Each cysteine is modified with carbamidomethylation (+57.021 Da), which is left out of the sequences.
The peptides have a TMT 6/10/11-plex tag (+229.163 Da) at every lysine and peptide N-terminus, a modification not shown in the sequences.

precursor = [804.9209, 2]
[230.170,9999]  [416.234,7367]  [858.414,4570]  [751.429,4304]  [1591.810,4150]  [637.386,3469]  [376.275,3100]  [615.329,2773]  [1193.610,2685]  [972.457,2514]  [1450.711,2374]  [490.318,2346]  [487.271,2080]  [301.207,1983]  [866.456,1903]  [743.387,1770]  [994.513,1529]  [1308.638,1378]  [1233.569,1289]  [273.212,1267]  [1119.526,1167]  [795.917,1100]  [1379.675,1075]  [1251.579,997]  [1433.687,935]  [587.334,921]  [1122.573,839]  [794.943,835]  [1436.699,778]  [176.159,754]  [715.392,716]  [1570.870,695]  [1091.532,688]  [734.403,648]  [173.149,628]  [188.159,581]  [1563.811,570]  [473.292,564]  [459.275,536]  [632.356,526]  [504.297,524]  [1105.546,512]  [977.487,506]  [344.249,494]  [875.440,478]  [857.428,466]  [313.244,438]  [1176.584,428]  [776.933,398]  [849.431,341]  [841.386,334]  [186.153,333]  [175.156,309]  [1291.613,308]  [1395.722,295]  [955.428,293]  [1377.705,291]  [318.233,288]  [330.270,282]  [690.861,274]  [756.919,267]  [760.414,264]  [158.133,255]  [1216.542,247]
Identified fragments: 230.170 is intact tag, 416.234 is b2+, 858.414 is b6+, 751.429 is y4+, 637.386 is y3+, 376.275 is y1+, 615.329 is b4+, 1193.610 is y8+, 972.457 is b7+, 490.318 is y2+, 487.271 is b3+, 301.207 is b1+, 866.456 is y5+, 743.387 is b5+, 994.513 is y6+, 1308.638 is y9+, 1233.569 is b9+, 273.212 is a1+, 1119.526 is b8+, 795.917 is prec-H2O++, 587.334 is a4+, 1122.573 is y7+, 715.392 is a5+, 1091.532 is a8+, 734.403 is y4-NH3+, 473.292 is y2-NH3+, 459.275 is a3+, 1105.546 is y7-NH3+, 977.487 is y6-NH3+, 1176.584 is y8-NH3+, 849.431 is y5-NH3+, 841.386 is b6-NH3+, 1291.613 is y9-NH3+, 955.428 is b7-NH3+, 1216.542 is b9-NH3+
Peptide candidates:
  ADAQQN[+0.9840]NFNK | high, 99%
Mods: deamidation on N6
Calculated mass: 1607.8309 Da
Share of listed intensity explained: 76%
Backbone bonds with an ion: 9 of 9
Protein match: Immunoglobulin G-binding protein A (spa, P0A015)
Neutral mass: 1607.827 Da
Residues whose order the peaks leave open: none

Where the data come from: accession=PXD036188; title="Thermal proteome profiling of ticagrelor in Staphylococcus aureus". Organism(s): Staphylococcus aureus. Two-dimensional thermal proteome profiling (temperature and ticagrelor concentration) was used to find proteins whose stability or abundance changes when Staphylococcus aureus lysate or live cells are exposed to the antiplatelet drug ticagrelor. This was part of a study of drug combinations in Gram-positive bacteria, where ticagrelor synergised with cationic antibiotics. Sample conditions: tmt mix: ticagrelor doses and temperatures (2D thermal proteome profiling). The proteins underwent trypsin digestion. The experiment used Q Exactive as its mass spectrometer.